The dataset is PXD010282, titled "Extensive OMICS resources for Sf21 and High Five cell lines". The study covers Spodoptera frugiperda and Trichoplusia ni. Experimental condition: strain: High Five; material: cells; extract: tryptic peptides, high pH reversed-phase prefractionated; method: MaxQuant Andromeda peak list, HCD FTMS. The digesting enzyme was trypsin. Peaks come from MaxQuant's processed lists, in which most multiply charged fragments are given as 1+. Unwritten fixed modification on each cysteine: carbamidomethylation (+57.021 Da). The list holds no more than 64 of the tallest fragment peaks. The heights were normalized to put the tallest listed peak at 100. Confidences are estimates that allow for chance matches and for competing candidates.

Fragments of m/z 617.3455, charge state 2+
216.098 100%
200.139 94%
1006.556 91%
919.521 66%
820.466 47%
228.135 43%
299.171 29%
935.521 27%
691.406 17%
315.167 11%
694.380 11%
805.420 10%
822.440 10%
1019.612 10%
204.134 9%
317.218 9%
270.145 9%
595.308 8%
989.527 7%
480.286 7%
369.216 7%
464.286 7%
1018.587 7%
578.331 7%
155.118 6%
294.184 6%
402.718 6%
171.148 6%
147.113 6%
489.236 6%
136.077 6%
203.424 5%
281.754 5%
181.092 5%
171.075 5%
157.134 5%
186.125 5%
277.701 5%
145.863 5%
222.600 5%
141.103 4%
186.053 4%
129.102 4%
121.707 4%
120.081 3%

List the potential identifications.
NIALQVDSVFK (confidence 0.99)

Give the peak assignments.
- 200.139: a(2)
- 1006.556: y(9)
- 228.135: b(2)
- 299.171: b(3)
- 935.521: y(8)
- 694.380: y(6)
- 805.420: y(7)-NH3
- 822.440: y(7)
- 595.308: y(5)
- 989.527: y(9)-NH3
- 480.286: y(4)
- 294.184: y(2)
- 402.718: y(7)-H2O++
- 147.113: y(1)
- 129.102: y(1)-H2O
- 120.081: immonium F

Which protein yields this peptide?
Alanine--tRNA ligase (LOC113504918, A0A7E5WRG9, Trichoplusia ni), residues 578 to 588.

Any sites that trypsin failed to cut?
Count: 0.

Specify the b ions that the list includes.
b2 and b3.

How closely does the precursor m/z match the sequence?
0.0 ppm, based on a calculated m/z of 617.3455.